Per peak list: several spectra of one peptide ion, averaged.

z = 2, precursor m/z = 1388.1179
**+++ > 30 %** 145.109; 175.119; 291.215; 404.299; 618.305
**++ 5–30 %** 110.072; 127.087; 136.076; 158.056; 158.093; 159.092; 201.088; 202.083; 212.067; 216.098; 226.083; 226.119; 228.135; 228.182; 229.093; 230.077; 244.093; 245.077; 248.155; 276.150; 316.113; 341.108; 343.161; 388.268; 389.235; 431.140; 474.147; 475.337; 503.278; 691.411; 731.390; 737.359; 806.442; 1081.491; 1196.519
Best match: (+144.10)-MINDLYNDNINDDENTGGGIYDR
Probability: 0.90
Other candidates: none found
Modified residues: an iTRAQ 4-plex tag on the N-terminus | Molecular formula: C112[13C]3H175N32[15N]O45S | Monoisotopic mass: 2774.2212 Da | Intensity explained: 46% | Cleavages seen: 9 of 22 | Stretches of unproven order: Y6-D12, E14-T16, G17-D22
Fragment ions:
mz,ion
618.31,b4
175.12,y1
145.11,cleaved tag
276.15,b1
136.08,imm(Y)
731.39,b5
503.28,b3
248.16,a1
1081.49,y10
474.15,int NDDE
389.24,b2
1196.52,y11
228.14,int GGI
158.09,y1-NH3
737.36,y7
343.16,int IND
216.10,int TGG

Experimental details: The sample material stems from Plasmodium falciparum. The fragments were produced by HCD.